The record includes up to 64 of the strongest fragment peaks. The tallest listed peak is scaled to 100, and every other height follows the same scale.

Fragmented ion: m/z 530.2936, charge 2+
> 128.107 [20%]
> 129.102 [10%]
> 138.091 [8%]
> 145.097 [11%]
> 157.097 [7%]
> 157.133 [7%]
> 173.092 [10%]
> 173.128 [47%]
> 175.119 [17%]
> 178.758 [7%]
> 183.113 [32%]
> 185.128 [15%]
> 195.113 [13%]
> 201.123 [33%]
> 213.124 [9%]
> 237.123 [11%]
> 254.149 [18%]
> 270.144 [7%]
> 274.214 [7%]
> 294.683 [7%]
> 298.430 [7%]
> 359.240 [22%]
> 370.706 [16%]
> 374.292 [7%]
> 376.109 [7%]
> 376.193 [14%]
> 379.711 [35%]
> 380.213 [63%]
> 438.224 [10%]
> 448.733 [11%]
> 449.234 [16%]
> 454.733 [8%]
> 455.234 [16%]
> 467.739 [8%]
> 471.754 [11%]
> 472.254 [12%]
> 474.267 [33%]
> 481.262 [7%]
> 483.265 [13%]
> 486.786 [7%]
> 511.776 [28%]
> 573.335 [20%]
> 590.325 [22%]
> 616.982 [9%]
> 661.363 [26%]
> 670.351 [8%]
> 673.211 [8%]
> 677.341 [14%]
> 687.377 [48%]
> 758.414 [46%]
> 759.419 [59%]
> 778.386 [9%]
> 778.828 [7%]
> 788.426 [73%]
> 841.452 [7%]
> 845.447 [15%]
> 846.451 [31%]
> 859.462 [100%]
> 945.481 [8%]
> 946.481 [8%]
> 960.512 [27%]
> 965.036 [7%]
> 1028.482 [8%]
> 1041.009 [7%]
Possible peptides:
1. VTATNVDIAR | almost certain
Modifications: none | Calculated mass: 1058.5720 Da | Precursor error: +0.6 ppm | Matched intensity: 46% | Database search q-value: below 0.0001 | Source protein: Proteasome subunit alpha type (CHLRE_17g724350v5, A8J6K9) | Position in protein: 212-221
Peak labels:
- 145.097: int(TA-CO)
- 157.133: int(IA-CO)
- 173.092: int(TA)
- 173.128: a2
- 175.119: y1
- 183.113: b2-H2O
- 185.128: int(IA)
- 201.123: b2
- 254.149: b3-H2O
- 359.240: y3
- 471.754: y9-H2O++
- 472.254: y9-H2O++ M+1
- 474.267: y4
- 573.335: y5
- 670.351: y6-NH3
- 687.377: y6
- 788.426: y7
- 841.452: y8-H2O
- 859.462: y8
- 960.512: y9

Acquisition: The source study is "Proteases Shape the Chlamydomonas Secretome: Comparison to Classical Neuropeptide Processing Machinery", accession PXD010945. Sample: Chlamydomonas reinhardtii. Sample details: material: soluble secretome of mating gametes; extract: SDS-PAGE gel slice, tryptic digest. Enzyme used for proteolysis: trypsin. The experiment used Orbitrap Fusion as its mass spectrometer.